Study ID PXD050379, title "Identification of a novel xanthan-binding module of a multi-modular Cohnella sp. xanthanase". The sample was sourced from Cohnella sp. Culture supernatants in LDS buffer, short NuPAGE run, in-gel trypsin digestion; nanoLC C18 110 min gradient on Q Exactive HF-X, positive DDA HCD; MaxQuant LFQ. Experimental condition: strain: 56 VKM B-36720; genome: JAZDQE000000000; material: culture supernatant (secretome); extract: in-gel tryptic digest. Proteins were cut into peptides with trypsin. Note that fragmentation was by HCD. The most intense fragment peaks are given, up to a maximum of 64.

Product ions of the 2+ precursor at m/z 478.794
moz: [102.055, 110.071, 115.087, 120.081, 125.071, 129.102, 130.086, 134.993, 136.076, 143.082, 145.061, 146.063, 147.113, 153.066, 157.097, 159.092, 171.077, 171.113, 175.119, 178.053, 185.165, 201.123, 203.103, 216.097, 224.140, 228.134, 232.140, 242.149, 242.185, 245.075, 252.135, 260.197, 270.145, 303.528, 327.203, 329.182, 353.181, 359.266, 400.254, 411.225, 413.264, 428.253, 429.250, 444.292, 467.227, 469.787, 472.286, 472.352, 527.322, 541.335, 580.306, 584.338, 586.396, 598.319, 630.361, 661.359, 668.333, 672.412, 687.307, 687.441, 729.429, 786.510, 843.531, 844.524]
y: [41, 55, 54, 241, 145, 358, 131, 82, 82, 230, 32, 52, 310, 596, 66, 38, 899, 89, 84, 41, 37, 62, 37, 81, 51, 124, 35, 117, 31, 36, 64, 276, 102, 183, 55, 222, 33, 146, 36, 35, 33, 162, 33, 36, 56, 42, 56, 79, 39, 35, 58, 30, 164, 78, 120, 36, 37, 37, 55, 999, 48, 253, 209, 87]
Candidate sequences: {"[Acetyl]-QVTINLVK": "70%", "[Acetyl]-QVTNILVK": "15%", "other": "15%"}
The order of two neighbouring residues is in doubt.
Measured neutral mass: 955.573 Da
Explained peaks (top candidate): 129.102 y1-H2O, 130.086 y1-NH3, 143.082 a1, 147.113 y1, 171.077 b1, 201.123 VT internal, 228.134 IN internal, 242.149 a2, 252.135 b2-H2O, 270.145 b2, 327.203 NLV internal, 329.182 TIN internal, 353.181 b3-H2O, 359.266 y3, 428.253 VTIN internal, 469.787 precursor-H2O 2+, 580.306 b5-H2O, 586.396 y5, 598.319 b5, 687.441 y6, 786.510 y7